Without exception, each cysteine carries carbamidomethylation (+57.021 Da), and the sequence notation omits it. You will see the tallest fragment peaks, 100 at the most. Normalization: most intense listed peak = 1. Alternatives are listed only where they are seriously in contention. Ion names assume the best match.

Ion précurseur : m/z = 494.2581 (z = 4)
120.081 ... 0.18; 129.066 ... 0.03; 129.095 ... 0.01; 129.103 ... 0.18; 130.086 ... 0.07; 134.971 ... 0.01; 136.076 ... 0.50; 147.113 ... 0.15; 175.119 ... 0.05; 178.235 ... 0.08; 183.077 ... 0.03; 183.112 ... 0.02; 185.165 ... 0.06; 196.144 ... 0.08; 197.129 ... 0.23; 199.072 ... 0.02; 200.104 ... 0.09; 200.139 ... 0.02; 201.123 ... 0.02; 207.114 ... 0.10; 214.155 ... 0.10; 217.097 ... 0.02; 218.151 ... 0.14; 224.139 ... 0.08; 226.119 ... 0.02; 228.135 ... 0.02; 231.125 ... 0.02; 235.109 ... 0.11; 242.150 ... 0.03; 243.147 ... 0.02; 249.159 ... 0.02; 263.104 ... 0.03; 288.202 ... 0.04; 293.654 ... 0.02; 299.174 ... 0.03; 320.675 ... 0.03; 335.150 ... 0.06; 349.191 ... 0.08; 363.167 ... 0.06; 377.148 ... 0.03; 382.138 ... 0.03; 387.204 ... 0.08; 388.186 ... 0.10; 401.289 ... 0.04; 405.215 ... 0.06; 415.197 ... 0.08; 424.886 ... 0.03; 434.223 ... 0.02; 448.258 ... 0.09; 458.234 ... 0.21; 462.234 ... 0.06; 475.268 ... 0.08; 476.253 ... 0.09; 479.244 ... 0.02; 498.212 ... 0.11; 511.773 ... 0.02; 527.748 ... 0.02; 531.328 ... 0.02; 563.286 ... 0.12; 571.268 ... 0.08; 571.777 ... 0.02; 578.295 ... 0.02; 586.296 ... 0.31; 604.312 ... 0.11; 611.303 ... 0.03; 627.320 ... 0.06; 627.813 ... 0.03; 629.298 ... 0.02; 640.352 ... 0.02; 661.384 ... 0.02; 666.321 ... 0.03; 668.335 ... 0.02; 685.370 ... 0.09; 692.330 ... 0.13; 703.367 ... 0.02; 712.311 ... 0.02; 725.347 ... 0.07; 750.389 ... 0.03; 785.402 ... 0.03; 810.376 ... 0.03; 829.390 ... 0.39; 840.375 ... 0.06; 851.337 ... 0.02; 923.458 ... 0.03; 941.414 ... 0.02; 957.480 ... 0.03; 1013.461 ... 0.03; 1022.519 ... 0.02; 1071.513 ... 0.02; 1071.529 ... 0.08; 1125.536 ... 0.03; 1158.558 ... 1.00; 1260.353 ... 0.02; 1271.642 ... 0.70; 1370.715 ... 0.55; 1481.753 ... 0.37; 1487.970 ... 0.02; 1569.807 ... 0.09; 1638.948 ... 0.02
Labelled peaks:
y1: 147.113
y2: 218.151
y3: 349.191
y4: 448.258
y5: 563.286
y6: 692.330
y7: 829.390
y7(2+): 415.197
y8: 957.480
y8(2+): 479.244
y9: 1071.529
y10: 1158.558
y11: 1271.642
y12: 1370.715
y14: 1569.807
y14(2+): 785.402
y15(3+): 578.295
b2: 242.150
b3: 405.215
b4: 476.253
b5: 604.312
b15(3+): 586.296
y1-H2O: 129.103
y1-NH3: 130.086
y2-H2O: 200.139
y2-NH3: 201.123
y9-NH3(2+): 527.748
y10-NH3(2+): 571.268
y11-H2O(2+): 627.320
y11-NH3(2+): 627.813
y13-NH3: 1481.753
b2-H2O: 224.139
b3-H2O: 387.204
b3-NH3: 388.186
b4-H2O: 458.234
b6-H2O: 685.370
a2: 214.155
int. AQ: 200.104
int. YA-CO: 207.114
int. QV: 228.135
int. YA: 235.109
int. NK: 243.147
int. AQV: 299.174
int. YAQ: 363.167
int. HED: 382.138
int. YAQV: 462.234
imm Y: 136.076
Ranking:
  QLYAQVISNKHEDVMAK (99%)
Modified residues: none; Chemical formula: C86H140N24O27S; Monoisotopic mass: 1973.0040 Da; Precursor mass error: -0.4 ppm; Share of listed intensity explained: 77%; Cleavages seen: 15 of 16; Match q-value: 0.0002; Protein match: 26S proteasome non-ATPase regulatory subunit 1 (LOC118267453, A0A2H1W0Q6); Organism: Spodoptera frugiperda; Neutral mass: 1973.003 Da; Residues the ladder does not order: Q1-L2

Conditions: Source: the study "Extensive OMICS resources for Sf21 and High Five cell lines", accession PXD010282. The study covers Spodoptera frugiperda and Trichoplusia ni. Conditions of this sample: strain: High Five; material: cells; extract: tryptic peptides, high pH reversed-phase prefractionated; method: MaxQuant Andromeda peak list, HCD FTMS. Digest: trypsin. Fragment peaks have been charge-reduced to 1+ wherever their charge could be determined.